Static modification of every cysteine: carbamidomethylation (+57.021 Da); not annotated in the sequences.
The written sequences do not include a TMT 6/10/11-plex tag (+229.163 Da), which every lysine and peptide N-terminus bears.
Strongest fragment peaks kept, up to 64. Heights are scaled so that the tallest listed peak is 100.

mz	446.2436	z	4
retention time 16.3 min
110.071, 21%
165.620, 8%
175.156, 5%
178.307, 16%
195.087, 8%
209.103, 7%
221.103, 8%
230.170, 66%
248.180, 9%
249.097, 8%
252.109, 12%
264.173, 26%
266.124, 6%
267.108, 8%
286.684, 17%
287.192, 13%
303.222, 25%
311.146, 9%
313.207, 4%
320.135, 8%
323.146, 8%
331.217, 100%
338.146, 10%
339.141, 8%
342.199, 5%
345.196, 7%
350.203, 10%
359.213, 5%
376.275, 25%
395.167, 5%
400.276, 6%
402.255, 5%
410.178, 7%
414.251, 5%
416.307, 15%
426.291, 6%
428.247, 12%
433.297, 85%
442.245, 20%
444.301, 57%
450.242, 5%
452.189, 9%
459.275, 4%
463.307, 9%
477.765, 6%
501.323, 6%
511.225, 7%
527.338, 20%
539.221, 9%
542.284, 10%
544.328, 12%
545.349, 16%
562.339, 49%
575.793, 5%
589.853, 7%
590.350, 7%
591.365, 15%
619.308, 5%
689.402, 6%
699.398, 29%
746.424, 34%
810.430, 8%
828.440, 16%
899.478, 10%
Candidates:
1) TLTSGGHAEHEGK | 0.99
Mods: only the fixed ones
Theoretical neutral mass: 1780.9474 Da
Mass error: -1.2 ppm
Share of listed intensity explained: 76%
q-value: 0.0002
Source protein: Cysteine-rich protein 1 (Crip1, P63254)
Location: 37-49
What each peak is:
110.071,Imm-H
195.087,int GH
209.103,int HA
230.170,cleaved tag
249.097,int EH-H2O
252.109,int GGH
266.124,int GHA
267.108,int EH
303.222,a1
320.135,int HAE-H2O
323.146,int GGHA
331.217,b1
338.146,int HAE
339.141,int SGGH
350.203,y4(2+)
376.275,y1
395.167,int GHAE
416.307,a2
426.291,b2-H2O
433.297,y2
442.245,b7(2+)
444.301,b2
450.242,y6(2+)
477.765,b8(2+)
527.338,b3-H2O
542.284,b9(2+)
544.328,y3-H2O
545.349,b3
562.339,y3
575.793,y9(2+)
619.308,y10(2+)
689.402,b5
699.398,y4
746.424,b6
810.430,y5-H2O
828.440,y5
899.478,y6

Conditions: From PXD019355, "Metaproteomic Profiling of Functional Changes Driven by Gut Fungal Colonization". The sample is from Mus musculus. Sample conditions: material: jejunal tissue. Digestion of the proteins employed trypsin. The mass spectrometer used was Orbitrap Fusion Lumos, with HCD as the fragmentation method.